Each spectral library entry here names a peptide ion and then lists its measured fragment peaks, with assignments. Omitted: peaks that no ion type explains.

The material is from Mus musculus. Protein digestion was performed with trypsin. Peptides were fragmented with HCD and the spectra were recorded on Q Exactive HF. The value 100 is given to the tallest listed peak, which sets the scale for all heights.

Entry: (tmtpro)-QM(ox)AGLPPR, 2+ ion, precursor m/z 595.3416
BEGIN PEAKS
peak(112.0877, 5) "immonium R-NH3"
peak(157.1092, 1) "y1-H2O"
peak(158.0932, 3) "y1-NH3"
peak(175.1198, 16) "y1"
peak(255.1463, 8) "y2-NH3"
peak(272.1732, 3) "y2"
peak(305.2154, 5) "tag ion"
peak(352.1995, 38) "y3-NH3"
peak(369.2260, 19) "y3"
peak(405.2780, 9) "a1"
peak(433.2748, 9) "b1"
peak(482.3115, 1) "y4"
peak(539.3335, 6) "y5"
peak(563.3421, 100) "p-CH4SO^2+"
peak(580.3115, 2) "b2"
peak(586.3358, 3) "p-H2O^2+"
peak(610.3706, 13) "y6"
peak(644.3729, 15) "b4-CH4SO"
peak(693.4072, 12) "y7-CH4SO"
peak(708.3723, 7) "b4"
peak(757.4583, 17) "b5-CH4SO"
peak(793.4614, 3) "a5"
peak(821.4598, 8) "b5"
END PEAKS
Estimated probability: 99%

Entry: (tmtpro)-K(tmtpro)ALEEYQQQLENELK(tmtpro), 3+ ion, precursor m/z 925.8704
BEGIN PEAKS
peak(101.0718, 3) "immonium Q"
peak(136.0764, 4) "immonium Y"
peak(257.1257, 5) "QQ internal"
peak(305.2153, 35) "tag ion"
peak(404.7825, 4) "b2^2+"
peak(451.3217, 100) "y1"
peak(525.8464, 34) "b4^2+"
peak(564.4067, 62) "y2"
peak(590.3680, 54) "b5^2+"
peak(671.9017, 40) "b6^2+"
peak(693.4514, 17) "y3"
peak(735.9301, 73) "b7^2+"
peak(737.5211, 22) "b1"
peak(799.9594, 56) "b8^2+"
peak(807.4938, 47) "y4"
peak(808.5591, 7) "b2"
peak(863.9890, 34) "b9^2+"
peak(918.5237, 4) "y5-H2O"
peak(920.5320, 14) "b10^2+"
peak(921.6406, 12) "b3"
peak(936.5400, 27) "y5"
peak(985.0568, 4) "b11^2+"
peak(1049.6211, 19) "y6"
peak(1050.6865, 12) "b4"
peak(1160.6489, 5) "y7-NH3"
peak(1177.6759, 5) "y7"
peak(1179.7267, 18) "b5"
peak(1287.7278, 7) "y8-H2O"
peak(1342.7885, 16) "b6"
peak(1470.8514, 13) "b7"
END PEAKS
Estimated probability: 99%

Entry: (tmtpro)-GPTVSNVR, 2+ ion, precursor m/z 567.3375
BEGIN PEAKS
peak(112.0878, 13) "immonium R-NH3"
peak(157.1094, 4) "y1-H2O"
peak(158.0932, 16) "y1-NH3"
peak(175.1199, 100) "y1"
peak(257.1620, 12) "y2-NH3"
peak(274.1887, 15) "y2"
peak(301.1521, 4) "VSN internal"
peak(305.2153, 26) "tag ion"
peak(362.2365, 18) "b1"
peak(371.2054, 16) "y3-NH3"
peak(385.2105, 3) "PTVS internal"
peak(388.2318, 7) "y3"
peak(458.2388, 4) "y4-NH3"
peak(475.2649, 12) "y4"
peak(542.3303, 11) "b3-H2O"
peak(558.3329, 4) "p-H2O^2+"
peak(560.3399, 36) "b3"
peak(574.3348, 8) "y5"
peak(598.3222, 4) "PTVSNV internal"
peak(631.4128, 9) "a4"
peak(659.4097, 24) "b4"
peak(728.4313, 13) "b5-H2O"
peak(746.4423, 19) "b5"
peak(755.4106, 3) "y7-NH3"
peak(772.4361, 23) "y7"
peak(860.4865, 29) "b6"
END PEAKS
Estimated probability: 99%

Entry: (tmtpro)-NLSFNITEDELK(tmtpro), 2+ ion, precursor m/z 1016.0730
BEGIN PEAKS
peak(102.0559, 3) "immonium E"
peak(228.1350, 3) "NI internal"
peak(305.2150, 39) "tag ion"
peak(346.1260, 3) "TED internal"
peak(391.2640, 11) "a1"
peak(419.2586, 82) "b1"
peak(451.3216, 100) "y1"
peak(462.2372, 9) "LSFN internal"
peak(475.1697, 3) "TEDE internal"
peak(504.3490, 26) "a2"
peak(532.3441, 48) "b2"
peak(564.4062, 32) "y2"
peak(591.3813, 5) "a3"
peak(601.3674, 14) "b3-H2O"
peak(619.3774, 46) "b3"
peak(675.4412, 9) "y3-H2O"
peak(693.4512, 41) "y3"
peak(738.4510, 12) "a4"
peak(748.4352, 13) "b4-H2O"
peak(766.4469, 33) "b4"
peak(808.4769, 30) "y4"
peak(852.4942, 11) "a5"
peak(863.4637, 3) "b5-NH3"
peak(880.4896, 86) "b5"
peak(937.5191, 14) "y5"
peak(965.5798, 17) "a6"
peak(993.5758, 45) "b6"
peak(1038.5704, 52) "y6"
peak(1076.6105, 3) "b7-H2O"
peak(1094.6238, 10) "b7"
peak(1151.6539, 14) "y7"
peak(1223.6642, 10) "b8"
peak(1265.6926, 12) "y8"
peak(1338.6941, 27) "b9"
peak(1412.7559, 14) "y9"
peak(1450.7114, 5) "b10-NH3"
peak(1467.7365, 21) "b10"
peak(1499.7971, 14) "y10"
peak(1580.8184, 6) "b11"
END PEAKS
Estimated probability: 99%

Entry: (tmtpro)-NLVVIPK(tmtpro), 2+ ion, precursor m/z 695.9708
BEGIN PEAKS
peak(213.1604, 1) "LV internal"
peak(305.2148, 15) "tag ion"
peak(391.2635, 3) "a1"
peak(419.2581, 29) "b1"
peak(451.3211, 13) "y1"
peak(504.3482, 12) "a2"
peak(532.3432, 35) "b2"
peak(548.3746, 100) "y2"
peak(603.4180, 7) "a3"
peak(631.4122, 55) "b3"
peak(661.4594, 15) "y3"
peak(702.4869, 5) "a4"
peak(730.4813, 63) "b4"
peak(760.5289, 7) "y4"
peak(815.5708, 2) "a5"
peak(826.5380, 2) "b5-NH3"
peak(843.5657, 31) "b5"
peak(859.5952, 2) "y5"
END PEAKS
Estimated probability: 99%